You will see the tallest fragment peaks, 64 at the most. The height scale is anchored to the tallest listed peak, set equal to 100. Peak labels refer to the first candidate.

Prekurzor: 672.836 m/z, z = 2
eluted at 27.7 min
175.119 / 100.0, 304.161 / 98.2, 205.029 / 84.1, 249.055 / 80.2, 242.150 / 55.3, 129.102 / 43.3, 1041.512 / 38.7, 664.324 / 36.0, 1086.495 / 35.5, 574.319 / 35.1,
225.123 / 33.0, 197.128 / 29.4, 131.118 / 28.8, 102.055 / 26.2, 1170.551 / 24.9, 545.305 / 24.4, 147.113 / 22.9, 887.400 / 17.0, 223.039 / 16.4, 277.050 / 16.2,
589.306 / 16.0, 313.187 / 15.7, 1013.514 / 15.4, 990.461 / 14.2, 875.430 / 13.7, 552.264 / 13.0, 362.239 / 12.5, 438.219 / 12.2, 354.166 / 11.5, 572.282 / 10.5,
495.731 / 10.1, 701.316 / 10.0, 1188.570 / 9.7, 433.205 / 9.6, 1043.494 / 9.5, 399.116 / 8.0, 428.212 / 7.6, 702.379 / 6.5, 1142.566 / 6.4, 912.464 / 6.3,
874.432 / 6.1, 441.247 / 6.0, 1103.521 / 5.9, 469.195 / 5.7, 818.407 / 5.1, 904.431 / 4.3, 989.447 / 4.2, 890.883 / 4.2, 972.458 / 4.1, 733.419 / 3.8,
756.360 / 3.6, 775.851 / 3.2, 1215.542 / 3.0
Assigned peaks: y1+ (175.119), y2+ (304.161), y3+ (433.205), y4+ (589.306), y6+ (904.431), y8+ (1103.521), y8++ (552.264), b2+ (242.150), b3+ (313.187), b4+ (441.247), b6+ (756.360), b7+ (912.464), b8+ (1041.512), b9+ (1170.551), y4-NH3+ (572.282), y5-NH3+ (701.316), y6-NH3+ (887.400), y8-NH3+ (1086.495), b2-NH3+ (225.123), a8+ (1013.514), a9+ (1142.566), p-NH3++ (664.324), immonium E (102.055)
Match: LQAQWEREER (confidence 99%)
Modifications: none; Chemical formula: C57H89N19O19; Monoisotopic mass: 1343.6582 Da; Share of listed intensity explained: 52%; Cleavages seen: 7 of 9; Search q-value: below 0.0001; Source protein: Scaffold attachment factor B1 (Safb, D3YXK2); Stretches of unproven order: L1-Q2, W5-E6

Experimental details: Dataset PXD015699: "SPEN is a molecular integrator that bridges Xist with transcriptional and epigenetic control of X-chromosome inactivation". The sample was taken from Mus musculus. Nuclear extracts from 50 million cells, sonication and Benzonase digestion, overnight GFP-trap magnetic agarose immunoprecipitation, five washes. Conditions of this sample: material: nuclear extract; extract: GFP-trap immunoprecipitate. Proteolysis was carried out with trypsin. The instrument in this experiment was Q Exactive HF-X; ions were fragmented by HCD.